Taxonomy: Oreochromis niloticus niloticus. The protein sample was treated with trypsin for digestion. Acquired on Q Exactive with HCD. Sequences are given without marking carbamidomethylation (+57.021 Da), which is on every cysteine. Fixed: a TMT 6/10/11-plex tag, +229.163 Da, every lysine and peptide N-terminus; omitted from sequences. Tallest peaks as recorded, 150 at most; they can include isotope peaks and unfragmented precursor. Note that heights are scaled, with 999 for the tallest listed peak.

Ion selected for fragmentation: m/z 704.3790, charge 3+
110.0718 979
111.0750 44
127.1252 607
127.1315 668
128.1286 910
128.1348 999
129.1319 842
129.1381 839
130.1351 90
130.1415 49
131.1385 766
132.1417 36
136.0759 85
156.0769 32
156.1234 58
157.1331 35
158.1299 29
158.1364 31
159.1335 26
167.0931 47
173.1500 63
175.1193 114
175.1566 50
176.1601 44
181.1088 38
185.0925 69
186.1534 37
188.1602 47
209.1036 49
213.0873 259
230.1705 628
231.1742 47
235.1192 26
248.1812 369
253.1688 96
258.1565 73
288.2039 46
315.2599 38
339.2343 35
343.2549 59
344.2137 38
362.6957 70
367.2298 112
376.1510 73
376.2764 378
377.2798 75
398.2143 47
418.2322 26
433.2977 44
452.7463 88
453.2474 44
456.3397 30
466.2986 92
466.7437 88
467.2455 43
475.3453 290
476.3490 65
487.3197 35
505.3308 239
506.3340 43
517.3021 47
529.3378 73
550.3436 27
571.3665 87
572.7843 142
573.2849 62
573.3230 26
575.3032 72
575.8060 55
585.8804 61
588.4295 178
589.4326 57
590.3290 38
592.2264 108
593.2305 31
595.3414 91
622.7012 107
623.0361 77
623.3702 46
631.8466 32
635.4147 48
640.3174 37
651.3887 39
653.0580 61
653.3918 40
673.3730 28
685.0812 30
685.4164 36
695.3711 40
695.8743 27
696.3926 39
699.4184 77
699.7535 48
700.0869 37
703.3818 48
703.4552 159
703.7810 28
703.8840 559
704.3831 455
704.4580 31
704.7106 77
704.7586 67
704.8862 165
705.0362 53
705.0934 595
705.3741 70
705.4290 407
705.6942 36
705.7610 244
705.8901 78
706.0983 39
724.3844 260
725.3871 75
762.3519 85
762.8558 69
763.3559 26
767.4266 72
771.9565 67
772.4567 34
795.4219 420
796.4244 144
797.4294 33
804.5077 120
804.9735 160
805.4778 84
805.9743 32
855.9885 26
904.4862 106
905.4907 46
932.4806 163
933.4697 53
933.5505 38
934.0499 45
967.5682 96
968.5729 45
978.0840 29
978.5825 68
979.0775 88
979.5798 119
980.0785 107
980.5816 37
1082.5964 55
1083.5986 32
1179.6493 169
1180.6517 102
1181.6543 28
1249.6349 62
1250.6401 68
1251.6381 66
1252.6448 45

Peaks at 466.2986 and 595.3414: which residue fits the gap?
The residue matching the gap of 129.0428 is glutamate (E), residue mass 129.0426.

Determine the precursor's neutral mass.
2110.115 Da, calculated as (m/z − 1.00728) × 3.

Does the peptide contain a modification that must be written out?
No, there is none to report.

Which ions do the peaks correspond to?
376.28 → y1 +K
475.35 → y2 +V
588.43 → y3 +I
804.51 → y5 +TD
967.57 → y6 +Y
1082.60 → y7 +D
1179.65 → y8 +P
590.33 → y8++
367.23 → b1 +H
466.30 → b2 +V
595.34 → b3 +E
724.38 → b4 +E
362.70 → b4++
795.42 → b5 +A
398.21 → b5++
932.48 → b6 +H
466.74 → b6++
572.78 → b8++ +PD
762.35 → b11++ +YTD
339.23 → a1
696.39 → a4
767.43 → a5
904.49 → a6
704.38 → precursor+++
181.11 → internal-AH-CO
185.09 → internal-PD-CO
209.10 → internal-AH
213.09 → internal-PD
235.12 → internal-HP
376.15 → internal-PDY
592.23 → internal-PDYTD
110.07 → immonium H
136.08 → immonium Y
230.17 → whole tag
127.13 → reporter ion
127.13 → reporter ion
128.13 → reporter ion
128.13 → reporter ion
129.13 → reporter ion
129.14 → reporter ion
130.14 → reporter ion
130.14 → reporter ion
131.14 → reporter ion
111.08 → immonium H isotope
132.14 → reporter ion isotope
231.17 → whole tag isotope
377.28 → y1 isotope
467.25 → b6++ isotope
476.35 → y2 isotope
573.28 → b8++ isotope
589.43 → y3 isotope
593.23 → internal-PDYTD isotope
725.39 → b4 isotope
762.86 → b11++ isotope
763.36 → b11++ 2nd isotope
796.42 → b5 isotope
797.43 → b5 2nd isotope
905.49 → a6 isotope
968.57 → y6 isotope
1083.60 → y7 isotope
1180.65 → y8 isotope
1181.65 → y8 2nd isotope

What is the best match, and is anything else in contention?
HVEEAHPDYTDIVK (99%)

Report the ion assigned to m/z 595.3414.
You are looking at b3 at m/z 595.3414, which corresponds to the first 3 residues (HVE), charge 1+.